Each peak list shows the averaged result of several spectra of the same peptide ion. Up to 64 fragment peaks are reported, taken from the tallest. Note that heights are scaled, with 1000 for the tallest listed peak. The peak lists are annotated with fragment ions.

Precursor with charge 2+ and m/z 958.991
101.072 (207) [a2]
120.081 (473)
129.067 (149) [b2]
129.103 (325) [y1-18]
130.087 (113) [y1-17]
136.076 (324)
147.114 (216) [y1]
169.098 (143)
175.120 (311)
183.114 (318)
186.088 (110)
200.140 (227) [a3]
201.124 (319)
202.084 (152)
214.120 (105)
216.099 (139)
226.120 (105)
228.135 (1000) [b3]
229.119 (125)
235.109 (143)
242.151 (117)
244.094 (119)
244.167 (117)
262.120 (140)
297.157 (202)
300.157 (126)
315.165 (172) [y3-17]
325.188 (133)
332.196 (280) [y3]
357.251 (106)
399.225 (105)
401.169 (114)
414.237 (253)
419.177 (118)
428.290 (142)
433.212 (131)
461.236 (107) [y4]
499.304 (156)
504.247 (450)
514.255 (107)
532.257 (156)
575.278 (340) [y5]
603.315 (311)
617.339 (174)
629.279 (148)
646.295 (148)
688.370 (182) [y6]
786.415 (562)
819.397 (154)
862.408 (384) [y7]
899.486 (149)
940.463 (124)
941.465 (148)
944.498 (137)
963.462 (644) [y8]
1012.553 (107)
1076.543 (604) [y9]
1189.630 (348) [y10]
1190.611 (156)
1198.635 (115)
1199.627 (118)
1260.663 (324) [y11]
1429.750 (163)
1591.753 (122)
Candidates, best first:
1. GAVVDNTALLTC[Propionamide]LNEGQK [99%]
PTMs: propionamide on C12; Calculated monoisotopic mass: 1915.9673 Da; Matched intensity: 40%; Cleavages seen: 12 of 17; From protein: Erythronate-4-phosphate dehydrogenase (pdxB, P05459)

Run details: Sample: Escherichia coli. Fragment ions were generated by HCD.